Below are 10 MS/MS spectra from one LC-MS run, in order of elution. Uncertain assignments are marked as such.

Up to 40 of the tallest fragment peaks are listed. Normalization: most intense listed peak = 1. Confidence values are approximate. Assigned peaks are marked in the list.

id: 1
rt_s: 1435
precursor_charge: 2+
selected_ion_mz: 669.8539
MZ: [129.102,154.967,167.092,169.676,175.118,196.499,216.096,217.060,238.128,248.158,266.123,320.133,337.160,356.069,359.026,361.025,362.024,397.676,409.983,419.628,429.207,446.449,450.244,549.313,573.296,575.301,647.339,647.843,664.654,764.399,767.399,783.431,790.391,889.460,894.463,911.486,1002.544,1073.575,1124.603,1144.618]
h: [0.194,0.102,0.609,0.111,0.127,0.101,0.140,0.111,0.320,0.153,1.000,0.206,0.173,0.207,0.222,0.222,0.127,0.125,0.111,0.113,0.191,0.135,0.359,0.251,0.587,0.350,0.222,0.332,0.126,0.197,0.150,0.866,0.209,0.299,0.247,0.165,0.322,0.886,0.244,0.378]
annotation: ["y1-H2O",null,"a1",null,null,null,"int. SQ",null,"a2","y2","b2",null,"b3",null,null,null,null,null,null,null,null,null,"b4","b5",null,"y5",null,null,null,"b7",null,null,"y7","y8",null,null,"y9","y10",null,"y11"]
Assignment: (+57.02)-HAALVSQPETTK
Match confidence: 0.60
Could also be: H(+57.02)AALVSQPETTK (confidence 0.30)

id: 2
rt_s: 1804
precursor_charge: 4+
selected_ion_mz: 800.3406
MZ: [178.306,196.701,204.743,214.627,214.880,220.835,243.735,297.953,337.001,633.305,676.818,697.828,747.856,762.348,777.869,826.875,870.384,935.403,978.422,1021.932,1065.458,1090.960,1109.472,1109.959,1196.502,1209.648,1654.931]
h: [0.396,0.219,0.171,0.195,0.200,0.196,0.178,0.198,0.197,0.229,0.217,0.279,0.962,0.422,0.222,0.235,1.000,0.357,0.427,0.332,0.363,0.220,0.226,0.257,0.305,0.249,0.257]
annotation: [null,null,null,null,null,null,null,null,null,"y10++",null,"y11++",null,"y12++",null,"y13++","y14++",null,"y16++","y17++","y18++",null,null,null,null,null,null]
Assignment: DSTSLSSESSSSSSESEEEDVGEYRPHHR as its M+1 isotope
Match confidence: 0.90

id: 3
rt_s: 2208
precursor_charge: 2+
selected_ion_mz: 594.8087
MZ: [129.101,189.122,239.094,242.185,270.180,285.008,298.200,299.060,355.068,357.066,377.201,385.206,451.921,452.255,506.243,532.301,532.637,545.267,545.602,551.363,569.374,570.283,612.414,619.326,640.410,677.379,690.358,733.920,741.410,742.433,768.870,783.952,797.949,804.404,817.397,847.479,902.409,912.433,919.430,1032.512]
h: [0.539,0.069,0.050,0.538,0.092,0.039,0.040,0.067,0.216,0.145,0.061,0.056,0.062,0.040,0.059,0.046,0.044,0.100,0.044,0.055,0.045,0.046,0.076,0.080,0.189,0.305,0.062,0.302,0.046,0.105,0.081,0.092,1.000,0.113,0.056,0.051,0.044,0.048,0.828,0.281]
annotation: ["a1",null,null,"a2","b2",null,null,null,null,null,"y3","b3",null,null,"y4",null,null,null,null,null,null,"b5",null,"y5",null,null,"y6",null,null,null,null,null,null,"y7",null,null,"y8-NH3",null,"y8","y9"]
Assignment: (+57.02)-VLDNAIETEK
Match confidence: 0.65

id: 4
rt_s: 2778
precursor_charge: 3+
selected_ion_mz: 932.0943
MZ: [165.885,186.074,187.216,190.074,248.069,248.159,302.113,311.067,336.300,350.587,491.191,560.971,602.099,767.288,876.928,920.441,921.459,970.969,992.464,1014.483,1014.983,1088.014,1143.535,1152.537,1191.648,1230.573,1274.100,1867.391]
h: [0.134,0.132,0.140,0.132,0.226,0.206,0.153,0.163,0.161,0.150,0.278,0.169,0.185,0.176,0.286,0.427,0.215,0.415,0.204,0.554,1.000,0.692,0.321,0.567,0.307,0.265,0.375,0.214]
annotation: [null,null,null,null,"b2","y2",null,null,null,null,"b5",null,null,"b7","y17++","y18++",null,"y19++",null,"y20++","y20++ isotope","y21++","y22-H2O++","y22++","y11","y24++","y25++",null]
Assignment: SC(+57.02)SGVEFSTSGSSNTDTGK(+57.02)VTGTLETK
Match confidence: 0.20
Could also be: SC(+57.02)SGVEFSTSGSSNTDTGKVTGTLE(+57.02)TK (confidence 0.15)

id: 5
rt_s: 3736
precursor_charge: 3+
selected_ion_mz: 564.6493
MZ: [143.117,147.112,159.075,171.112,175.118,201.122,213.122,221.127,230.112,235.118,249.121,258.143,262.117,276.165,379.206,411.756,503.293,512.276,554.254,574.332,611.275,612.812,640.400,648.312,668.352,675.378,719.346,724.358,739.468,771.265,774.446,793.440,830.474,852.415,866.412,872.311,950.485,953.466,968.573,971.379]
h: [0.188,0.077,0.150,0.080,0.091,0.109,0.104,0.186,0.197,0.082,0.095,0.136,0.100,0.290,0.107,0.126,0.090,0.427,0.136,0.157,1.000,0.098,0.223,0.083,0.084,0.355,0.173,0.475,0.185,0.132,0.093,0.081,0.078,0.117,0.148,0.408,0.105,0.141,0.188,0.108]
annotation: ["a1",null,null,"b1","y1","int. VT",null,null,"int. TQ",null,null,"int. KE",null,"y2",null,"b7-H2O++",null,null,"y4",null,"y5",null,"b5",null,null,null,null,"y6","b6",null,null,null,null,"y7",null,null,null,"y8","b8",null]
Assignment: (+57.02)-IKELVVTQLGYDTR
Match confidence: 0.70
Could also be: IK(+57.02)ELVVTQLGYDTR (confidence 0.05)

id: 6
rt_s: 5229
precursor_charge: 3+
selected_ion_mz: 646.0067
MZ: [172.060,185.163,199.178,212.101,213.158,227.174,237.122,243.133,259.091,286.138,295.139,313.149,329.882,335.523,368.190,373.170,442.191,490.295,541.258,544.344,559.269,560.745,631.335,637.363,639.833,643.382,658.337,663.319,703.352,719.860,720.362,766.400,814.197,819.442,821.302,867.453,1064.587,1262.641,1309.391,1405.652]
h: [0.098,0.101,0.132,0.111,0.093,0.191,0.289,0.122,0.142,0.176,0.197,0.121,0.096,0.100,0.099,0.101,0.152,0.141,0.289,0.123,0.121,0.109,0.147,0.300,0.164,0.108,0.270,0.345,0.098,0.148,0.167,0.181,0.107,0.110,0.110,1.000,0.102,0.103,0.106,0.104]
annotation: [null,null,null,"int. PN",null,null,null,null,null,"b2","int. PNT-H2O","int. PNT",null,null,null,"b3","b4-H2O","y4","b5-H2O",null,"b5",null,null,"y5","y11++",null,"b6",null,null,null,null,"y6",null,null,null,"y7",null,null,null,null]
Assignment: (+57.02)-LDSSVVPNTVTEFTITR
Match confidence: 0.70

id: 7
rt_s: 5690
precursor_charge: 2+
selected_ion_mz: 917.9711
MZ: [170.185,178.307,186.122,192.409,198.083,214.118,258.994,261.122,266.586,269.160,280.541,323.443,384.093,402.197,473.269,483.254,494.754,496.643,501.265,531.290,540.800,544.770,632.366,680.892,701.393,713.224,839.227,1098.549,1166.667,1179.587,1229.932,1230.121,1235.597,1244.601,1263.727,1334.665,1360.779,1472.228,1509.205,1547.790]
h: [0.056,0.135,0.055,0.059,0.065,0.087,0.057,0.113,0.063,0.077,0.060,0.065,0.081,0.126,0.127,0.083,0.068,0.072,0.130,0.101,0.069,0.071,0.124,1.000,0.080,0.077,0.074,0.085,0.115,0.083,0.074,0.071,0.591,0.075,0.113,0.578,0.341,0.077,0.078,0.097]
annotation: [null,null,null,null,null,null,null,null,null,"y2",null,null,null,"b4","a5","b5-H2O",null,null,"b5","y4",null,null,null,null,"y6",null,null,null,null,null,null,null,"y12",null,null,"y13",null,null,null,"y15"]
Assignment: TSVNVVGDSFGAGIVYHL
Match confidence: 0.90

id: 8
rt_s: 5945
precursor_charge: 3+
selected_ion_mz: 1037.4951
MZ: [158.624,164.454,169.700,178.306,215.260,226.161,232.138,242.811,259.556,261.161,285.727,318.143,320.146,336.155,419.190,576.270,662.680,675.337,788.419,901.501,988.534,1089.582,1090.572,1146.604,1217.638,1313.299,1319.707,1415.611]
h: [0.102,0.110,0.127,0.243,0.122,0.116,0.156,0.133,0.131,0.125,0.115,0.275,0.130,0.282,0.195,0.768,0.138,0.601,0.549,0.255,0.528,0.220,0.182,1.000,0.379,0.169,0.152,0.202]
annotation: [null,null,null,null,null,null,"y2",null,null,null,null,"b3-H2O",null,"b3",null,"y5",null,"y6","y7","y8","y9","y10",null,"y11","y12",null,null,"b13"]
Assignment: ATYIGTSNWSGNYFTETAGTSLLVTQN(+0.98)GR
Match confidence: 0.90

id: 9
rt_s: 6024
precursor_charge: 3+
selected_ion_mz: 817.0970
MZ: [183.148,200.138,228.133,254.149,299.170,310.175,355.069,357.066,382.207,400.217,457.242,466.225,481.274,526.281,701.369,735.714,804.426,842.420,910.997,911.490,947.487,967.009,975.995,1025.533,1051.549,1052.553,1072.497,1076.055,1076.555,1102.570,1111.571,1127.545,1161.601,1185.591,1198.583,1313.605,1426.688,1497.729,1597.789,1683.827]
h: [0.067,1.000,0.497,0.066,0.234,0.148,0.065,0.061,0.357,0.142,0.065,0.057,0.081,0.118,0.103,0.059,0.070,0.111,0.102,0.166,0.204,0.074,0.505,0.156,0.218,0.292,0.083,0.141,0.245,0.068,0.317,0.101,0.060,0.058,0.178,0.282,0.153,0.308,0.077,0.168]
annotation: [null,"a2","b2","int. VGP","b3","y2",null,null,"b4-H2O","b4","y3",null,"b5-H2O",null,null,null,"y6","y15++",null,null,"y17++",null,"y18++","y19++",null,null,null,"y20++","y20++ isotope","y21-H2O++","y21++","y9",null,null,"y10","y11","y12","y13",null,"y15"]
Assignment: (+57.02)-AVATVGPISVAIDAGHESFLFYK
Match confidence: 0.70

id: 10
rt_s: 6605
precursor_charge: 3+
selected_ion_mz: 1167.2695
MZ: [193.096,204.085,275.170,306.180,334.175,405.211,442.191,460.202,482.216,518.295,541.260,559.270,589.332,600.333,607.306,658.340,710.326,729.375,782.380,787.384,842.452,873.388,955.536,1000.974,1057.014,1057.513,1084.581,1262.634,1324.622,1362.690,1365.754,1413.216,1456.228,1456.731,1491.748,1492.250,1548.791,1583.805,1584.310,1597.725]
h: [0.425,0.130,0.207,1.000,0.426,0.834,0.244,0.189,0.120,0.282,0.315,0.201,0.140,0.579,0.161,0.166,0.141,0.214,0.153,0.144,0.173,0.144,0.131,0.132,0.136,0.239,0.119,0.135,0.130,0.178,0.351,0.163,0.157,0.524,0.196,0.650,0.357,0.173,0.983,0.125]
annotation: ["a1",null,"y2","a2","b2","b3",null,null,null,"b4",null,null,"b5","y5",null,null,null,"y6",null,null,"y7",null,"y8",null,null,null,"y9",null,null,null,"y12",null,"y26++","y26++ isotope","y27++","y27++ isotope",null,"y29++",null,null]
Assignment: (+57.02)-YIAIASTTVETTDPEKEVEPALELLEPIDQK
Match confidence: 0.35

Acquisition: The sample originates from Homo sapiens. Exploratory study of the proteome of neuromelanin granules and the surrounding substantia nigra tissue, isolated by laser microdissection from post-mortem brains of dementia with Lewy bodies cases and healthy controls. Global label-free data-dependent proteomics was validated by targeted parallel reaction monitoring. Proteins were proteolysed with trypsin. Spectra were acquired by HCD fragmentation; the instrument was Orbitrap Fusion Lumos.